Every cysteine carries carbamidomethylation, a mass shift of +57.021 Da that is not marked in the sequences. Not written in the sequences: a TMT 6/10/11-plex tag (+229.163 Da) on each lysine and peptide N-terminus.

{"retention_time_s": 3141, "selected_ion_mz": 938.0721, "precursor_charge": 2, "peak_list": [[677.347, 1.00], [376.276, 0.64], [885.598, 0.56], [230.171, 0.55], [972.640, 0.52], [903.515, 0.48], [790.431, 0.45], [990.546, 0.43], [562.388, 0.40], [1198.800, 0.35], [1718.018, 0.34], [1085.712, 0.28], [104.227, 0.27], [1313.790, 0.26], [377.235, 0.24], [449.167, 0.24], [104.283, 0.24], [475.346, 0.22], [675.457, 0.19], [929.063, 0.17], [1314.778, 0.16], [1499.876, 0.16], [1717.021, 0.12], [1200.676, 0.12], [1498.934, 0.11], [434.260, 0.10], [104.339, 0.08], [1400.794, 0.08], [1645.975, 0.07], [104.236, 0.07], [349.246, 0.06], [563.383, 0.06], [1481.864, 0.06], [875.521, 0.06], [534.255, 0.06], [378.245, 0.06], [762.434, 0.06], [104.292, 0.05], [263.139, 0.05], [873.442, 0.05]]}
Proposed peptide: FGQDIISPLLSVK (near certain)
Modifications: only the fixed ones; Monoisotopic mass: 1874.1283 Da; Precursor error: +0.7 ppm; Matched intensity: 72%; Bonds covered: 9 of 12; From protein: Sec1 family domain-containing protein 1 (Scfd1, Q62991); Measured neutral mass: 1874.130 Da; Order not shown by the fragments: Q3-D4, P8-L9, L10-S11
Interpreted peaks: 677.347 [b4] | 376.276 [y1] | 885.598 [y6] | 230.171 [cleaved tag] | 972.640 [y7] | 903.515 [b6] | 790.431 [b5] | 990.546 [b7] | 1198.800 [y9] | 1085.712 [y8] | 377.235 [b1] | 475.346 [y2] | 675.457 [y4] | 929.063 [p-H2O²⁺] | 1499.876 [b12] | 1200.676 [b9] | 434.260 [b2] | 1400.794 [b11] | 349.246 [a1] | 1481.864 [b12-H2O] | 875.521 [a6] | 762.434 [a5]

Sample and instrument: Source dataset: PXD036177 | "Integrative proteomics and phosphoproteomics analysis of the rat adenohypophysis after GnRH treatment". Sample origin: Rattus norvegicus. Experimental condition: material: adenohypophysis; multiplexed conditions: negative control and GnRH (gonadorelin) treated. The peptides come from proteins digested with trypsin. How were the spectra acquired? On Q Exactive HF, using HCD.